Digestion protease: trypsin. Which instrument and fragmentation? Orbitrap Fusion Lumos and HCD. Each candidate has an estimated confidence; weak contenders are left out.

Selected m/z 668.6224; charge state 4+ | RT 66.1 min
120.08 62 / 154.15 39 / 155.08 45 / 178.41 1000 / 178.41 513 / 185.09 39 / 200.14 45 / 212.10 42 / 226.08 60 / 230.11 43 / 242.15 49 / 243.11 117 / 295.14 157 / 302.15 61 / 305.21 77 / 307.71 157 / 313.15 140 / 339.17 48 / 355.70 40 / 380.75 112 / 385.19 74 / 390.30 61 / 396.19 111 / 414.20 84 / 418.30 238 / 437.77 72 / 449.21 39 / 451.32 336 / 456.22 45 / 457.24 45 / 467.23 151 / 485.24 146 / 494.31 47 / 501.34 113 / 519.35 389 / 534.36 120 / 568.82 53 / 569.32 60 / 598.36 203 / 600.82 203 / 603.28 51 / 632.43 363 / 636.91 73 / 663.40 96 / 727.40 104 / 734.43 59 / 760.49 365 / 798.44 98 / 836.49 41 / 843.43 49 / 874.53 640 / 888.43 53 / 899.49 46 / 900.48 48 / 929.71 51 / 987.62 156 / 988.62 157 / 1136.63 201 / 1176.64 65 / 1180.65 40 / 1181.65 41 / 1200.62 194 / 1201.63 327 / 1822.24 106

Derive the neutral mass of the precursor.
A neutral mass of 2670.460 Da follows from (m/z − 1.00728) × 4.

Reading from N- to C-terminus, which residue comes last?
That is lysine (K).

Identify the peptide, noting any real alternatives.
(tmtpro)-ITLQNIPSQTAPGFTAEM(ox)K(tmtpro), probability 0.99

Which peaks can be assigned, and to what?
imm. F = 120.08 | int. PG = 155.08 | int. PS = 185.09 | int. QT-H2O = 212.10 | int. QT = 230.11 | int. LQ = 242.15 | int. QN = 243.11 | int. PSQ-H2O = 295.14 | int. PGF = 302.15 | cleaved tag = 305.21 | int. PSQ = 313.15 | a1 = 390.30 | int. PSQT = 414.20 | b1 = 418.30 | y1 = 451.32 | int. TLQN = 457.24 | int. PSQTA = 485.24 | b2-H2O = 501.34 | b2 = 519.35 | y2-CH4SO = 534.36 | y8-CH4SO^2 = 568.82 | y8-CH4SO^2 iso1 = 569.32 | y2 = 598.36 | y8^2 = 600.82 | int. PGFTAE = 603.28 | b3 = 632.43 | y3-CH4SO = 663.40 | y3 = 727.40 | y4-CH4SO = 734.43 | b4 = 760.49 | y4 = 798.44 | b5 = 874.53 | y5 = 899.49 | y5 iso1 = 900.48 | b6 = 987.62 | b6 iso1 = 988.62 | y8-CH4SO = 1136.63 | y8 = 1200.62

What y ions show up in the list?
y1, y2, y3, y4, y5 and y8.